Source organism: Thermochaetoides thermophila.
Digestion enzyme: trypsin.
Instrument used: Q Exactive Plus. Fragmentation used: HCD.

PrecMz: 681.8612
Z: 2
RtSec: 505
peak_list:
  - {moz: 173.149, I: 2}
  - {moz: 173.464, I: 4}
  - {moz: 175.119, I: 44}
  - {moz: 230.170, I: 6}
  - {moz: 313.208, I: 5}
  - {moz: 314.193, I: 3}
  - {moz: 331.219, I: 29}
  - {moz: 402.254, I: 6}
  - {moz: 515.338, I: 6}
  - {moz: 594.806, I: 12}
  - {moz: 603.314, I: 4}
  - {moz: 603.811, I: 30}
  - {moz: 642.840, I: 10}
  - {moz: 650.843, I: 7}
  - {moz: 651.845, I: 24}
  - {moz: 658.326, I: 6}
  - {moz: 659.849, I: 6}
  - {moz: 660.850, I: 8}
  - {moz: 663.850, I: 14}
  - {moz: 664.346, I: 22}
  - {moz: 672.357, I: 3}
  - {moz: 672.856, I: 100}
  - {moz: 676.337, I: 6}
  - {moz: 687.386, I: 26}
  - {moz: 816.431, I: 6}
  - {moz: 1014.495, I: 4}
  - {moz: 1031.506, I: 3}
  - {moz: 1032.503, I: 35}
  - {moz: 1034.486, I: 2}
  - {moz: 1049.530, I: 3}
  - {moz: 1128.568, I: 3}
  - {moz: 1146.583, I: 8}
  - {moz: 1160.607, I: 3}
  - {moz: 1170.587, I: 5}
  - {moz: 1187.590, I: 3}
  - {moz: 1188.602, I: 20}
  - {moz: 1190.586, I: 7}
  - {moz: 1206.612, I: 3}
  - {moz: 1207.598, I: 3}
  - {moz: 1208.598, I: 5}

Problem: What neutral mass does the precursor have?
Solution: Evaluating 2 × (m/z − 1.00728) gives 1361.708 Da.

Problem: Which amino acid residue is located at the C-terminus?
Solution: Residue: arginine (R).

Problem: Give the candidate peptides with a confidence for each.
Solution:
- [TMT6plex]-TALGDETDRR (confidence 0.99)

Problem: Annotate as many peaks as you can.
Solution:
ion	m/z
prec-H2O++	672.86
y1	175.12
b8	1032.50
b1	331.22
b5	687.39
b9	1188.60
b9++	594.81
y5	676.34
b6	816.43
intact tag	230.17
b2	402.25
b3	515.34
y5-H2O	658.33
y2-H2O	313.21
b9-H2O	1170.59
b8-H2O	1014.50
a9	1160.61
y2-NH3	314.19

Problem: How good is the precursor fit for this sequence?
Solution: Computed m/z 681.8624, giving -1.7 ppm error.

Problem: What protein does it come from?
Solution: Uncharacterized protein (CTHT_0020030, G0S382, Chaetomium thermophilum), residues 263 to 272.

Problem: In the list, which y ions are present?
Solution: y1 and y5.

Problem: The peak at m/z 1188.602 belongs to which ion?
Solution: m/z 1188.602 is identified as b9, representing the first 9 residues (TALGDETDR), charge 1+.